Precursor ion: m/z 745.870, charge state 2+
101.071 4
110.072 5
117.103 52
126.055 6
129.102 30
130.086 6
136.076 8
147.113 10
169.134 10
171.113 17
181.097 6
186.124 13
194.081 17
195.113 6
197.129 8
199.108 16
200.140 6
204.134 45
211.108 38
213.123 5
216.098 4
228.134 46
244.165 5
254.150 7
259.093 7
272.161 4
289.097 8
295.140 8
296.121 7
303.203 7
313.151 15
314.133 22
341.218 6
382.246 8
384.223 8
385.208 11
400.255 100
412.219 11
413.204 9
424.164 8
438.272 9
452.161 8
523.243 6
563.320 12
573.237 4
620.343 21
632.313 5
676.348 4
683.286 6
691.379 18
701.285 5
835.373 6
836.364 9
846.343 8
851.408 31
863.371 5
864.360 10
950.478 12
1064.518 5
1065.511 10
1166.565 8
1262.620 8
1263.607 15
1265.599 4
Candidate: VQPTN(+0.98)VC(+57.02)AGYPVGK
Reliability: near certain
Other possibilities: -
Modifications: deamidation on N5 and carbamidomethylation on C7
Bond coverage: 11 of 13
Neutral mass: 1489.725 Da
Ion assignments: 147.113 -> y1, 204.134 -> y2, 303.203 -> y3, 400.255 -> y4, 563.320 -> y5, 620.343 -> y6, 691.379 -> y7, 851.408 -> y8, 950.478 -> y9, 1065.511 -> y10, 1263.607 -> y12, 632.313 -> y12++, 228.134 -> b2, 129.102 -> y1-H2O, 130.086 -> y1-NH3, 186.124 -> y2-H2O, 382.246 -> y4-H2O, 211.108 -> b2-NH3, 200.140 -> a2, 169.134 -> internal PV-CO, 171.113 -> internal PT-CO, 181.097 -> internal PT-H2O, 197.129 -> internal PV, 199.108 -> internal PT, 254.150 -> internal PVG, 289.097 -> internal C(+57.02)AG, 314.133 -> internal PTN(+0.98), 413.204 -> internal PTN(+0.98)V, 452.161 -> internal C(+57.02)AGY, 573.237 -> internal PTN(+0.98)VC(+57.02), 101.071 -> imm(Q), 136.076 -> imm(Y)

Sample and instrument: This one is from Homo sapiens. Conditions of this sample: material: ejaculated spermatozoa. Digested with trypsin. The technique used to fragment the peptides was HCD.